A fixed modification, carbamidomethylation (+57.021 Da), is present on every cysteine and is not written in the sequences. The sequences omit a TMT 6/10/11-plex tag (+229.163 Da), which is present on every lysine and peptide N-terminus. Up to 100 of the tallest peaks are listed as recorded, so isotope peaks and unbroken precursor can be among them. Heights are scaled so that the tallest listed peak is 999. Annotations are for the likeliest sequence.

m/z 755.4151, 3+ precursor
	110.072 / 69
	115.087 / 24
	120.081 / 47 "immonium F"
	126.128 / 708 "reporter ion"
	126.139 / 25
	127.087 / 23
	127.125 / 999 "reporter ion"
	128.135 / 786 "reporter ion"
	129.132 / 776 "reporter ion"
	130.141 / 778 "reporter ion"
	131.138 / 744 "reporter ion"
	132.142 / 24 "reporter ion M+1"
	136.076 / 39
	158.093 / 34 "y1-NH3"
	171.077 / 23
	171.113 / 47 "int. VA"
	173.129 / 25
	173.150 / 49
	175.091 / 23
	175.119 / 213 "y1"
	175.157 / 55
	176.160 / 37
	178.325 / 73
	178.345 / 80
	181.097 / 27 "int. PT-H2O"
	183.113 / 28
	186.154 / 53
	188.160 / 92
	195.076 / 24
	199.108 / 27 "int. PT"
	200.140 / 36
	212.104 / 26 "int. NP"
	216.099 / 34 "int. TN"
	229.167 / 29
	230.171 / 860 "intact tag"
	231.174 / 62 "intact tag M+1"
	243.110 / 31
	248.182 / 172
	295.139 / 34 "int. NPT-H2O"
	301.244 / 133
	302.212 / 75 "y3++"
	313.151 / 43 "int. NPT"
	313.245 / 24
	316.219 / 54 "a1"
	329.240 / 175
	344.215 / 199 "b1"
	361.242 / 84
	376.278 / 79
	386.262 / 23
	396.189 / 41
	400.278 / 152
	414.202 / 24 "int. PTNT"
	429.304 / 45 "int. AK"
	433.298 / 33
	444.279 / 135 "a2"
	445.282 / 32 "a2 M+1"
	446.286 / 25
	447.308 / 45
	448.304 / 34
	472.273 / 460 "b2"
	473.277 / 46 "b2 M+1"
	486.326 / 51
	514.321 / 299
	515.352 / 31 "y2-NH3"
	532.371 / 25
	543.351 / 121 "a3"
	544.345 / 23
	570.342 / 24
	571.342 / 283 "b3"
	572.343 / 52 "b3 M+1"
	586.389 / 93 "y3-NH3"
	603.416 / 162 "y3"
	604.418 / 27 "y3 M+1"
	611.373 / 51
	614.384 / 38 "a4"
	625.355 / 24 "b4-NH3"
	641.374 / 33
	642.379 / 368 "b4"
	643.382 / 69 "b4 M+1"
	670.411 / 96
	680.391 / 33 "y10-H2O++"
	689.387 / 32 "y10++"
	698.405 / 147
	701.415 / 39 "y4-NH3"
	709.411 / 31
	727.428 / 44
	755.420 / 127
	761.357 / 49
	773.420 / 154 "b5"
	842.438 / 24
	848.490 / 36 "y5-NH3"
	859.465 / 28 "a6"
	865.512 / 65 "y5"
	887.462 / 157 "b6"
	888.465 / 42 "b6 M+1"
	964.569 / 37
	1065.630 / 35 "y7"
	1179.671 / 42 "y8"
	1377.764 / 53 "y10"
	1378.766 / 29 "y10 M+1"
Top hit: NQVAMNPTNTVFDAKR (confidence 99%)
Modified residues: only the fixed ones | Mass error: +3.8 ppm | Matched intensity: 76% | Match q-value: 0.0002 | Species: Homo sapiens | Neutral mass: 2263.223 Da | Order not shown by the fragments: P7-T8, T10-V11, F12-D13, A14-K15

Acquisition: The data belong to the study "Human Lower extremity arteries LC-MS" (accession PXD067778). Sampled organism(s): Homo sapiens. Conditions of this sample: material: lower extremity artery. Protein digestion was performed with trypsin. Instrument: TripleTOF 5600 (fragmentation by HCD).